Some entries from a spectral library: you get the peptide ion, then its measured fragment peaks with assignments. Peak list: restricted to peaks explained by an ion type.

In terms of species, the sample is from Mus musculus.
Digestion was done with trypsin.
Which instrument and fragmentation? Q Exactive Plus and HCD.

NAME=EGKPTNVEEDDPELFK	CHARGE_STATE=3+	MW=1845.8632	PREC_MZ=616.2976
  peak_mz    height annotation
-----------------------------
  129.103       316     y1-18
  130.087       118     y1-17
  147.113       195        y1
  169.061        37     b2-18
  171.113        54 int PT-28
  186.124        50    int GK
  187.071        41        b2
  199.108        76    int PT
  201.124        83 int VE-28
  213.087        42    int DP
  227.103       269    int PE
  229.118        94    int VE
  231.098        41 int EE-28
  241.083       133 int EE-18
  243.134        36    int EL
  259.093        74    int EE
  294.182       262        y2
  297.156        63     b3-18
  313.152       115   int PTN
  315.166        51        b3
  317.185       159     y5^2+
  340.188       225   int PEL
  342.131        70   int DPE
  354.687        38  b7-18^2+
  407.265       189        y3
  457.157        53  int EDDP
  487.256        67  int PELF
  495.256        93     b5-18
  536.307        52        y4
  541.265        37 int PTNVE
  609.300       352     b6-18
  610.294       165 precursor-18^3+
  627.308       243        b6
  633.362      1000        y5
  708.367       227     b7-18
  726.379       151        b7
  748.389       159        y6
  837.411        61     b8-18
  855.422        38        b8
  863.416       247        y7
  974.454       112     y8-18
  992.457       449        y8
 1103.497        70     y9-18
 1121.504       214        y9
 1196.500        35    b11-18
How sure: 0.99